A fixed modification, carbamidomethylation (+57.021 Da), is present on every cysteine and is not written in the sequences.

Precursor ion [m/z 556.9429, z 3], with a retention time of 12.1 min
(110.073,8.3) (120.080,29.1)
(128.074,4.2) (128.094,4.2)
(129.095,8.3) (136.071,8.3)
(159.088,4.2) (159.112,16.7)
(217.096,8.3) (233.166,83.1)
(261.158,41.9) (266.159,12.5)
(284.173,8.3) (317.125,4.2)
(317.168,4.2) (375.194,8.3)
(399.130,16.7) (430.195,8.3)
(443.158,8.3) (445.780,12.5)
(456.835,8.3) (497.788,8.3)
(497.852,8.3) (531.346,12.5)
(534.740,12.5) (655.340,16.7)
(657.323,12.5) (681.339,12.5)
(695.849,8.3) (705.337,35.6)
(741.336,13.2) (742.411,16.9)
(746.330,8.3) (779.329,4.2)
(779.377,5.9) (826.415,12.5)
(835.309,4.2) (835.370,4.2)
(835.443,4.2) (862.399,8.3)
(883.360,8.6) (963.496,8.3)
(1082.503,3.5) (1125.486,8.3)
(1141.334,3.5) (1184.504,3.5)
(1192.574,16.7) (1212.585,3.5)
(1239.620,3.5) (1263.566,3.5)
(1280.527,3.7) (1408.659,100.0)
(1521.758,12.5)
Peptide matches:
#1 FITDSAAHYHLEHK: probable
Elemental formula: C76H109N21O22; Monoisotopic mass: 1667.8056 Da; Error: +0.8 ppm; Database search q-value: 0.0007; Residues the ladder does not order: T3-D4, S5-A7, Y9-E12, H13-K14
Identified fragments: {"284.173": "y2", "826.415": "y6", "963.496": "y7", "1192.574": "y10", "1408.659": "y12", "1521.758": "y13", "261.158": "b2", "266.159": "y2-H2O", "233.166": "a2", "110.073": "immonium H", "120.080": "immonium F"}

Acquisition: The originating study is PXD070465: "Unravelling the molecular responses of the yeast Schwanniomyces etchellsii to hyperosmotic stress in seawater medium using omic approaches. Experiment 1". Sample conditions: organism: Schwanniomyces etchellsii; strain: CECT 11406; material: yeast cells. Proteolytic enzyme: trypsin. Tandem mass spectra were obtained on TripleTOF 6600+.